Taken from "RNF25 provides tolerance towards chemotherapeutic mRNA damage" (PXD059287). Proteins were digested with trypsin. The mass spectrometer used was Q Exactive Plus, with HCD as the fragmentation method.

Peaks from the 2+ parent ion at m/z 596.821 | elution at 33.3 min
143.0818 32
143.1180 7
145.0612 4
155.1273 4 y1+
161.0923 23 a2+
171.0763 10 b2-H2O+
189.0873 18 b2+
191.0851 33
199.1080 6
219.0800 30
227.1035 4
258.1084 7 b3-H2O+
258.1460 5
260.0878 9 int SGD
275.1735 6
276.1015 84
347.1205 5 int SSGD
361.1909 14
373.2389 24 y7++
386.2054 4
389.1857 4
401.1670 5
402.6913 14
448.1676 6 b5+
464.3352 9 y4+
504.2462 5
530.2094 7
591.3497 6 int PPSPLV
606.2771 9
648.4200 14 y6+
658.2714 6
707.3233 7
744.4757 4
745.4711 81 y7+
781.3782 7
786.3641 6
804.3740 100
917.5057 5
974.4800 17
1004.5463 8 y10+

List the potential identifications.
TSSGDPPSPLVK(+8), probability 0.99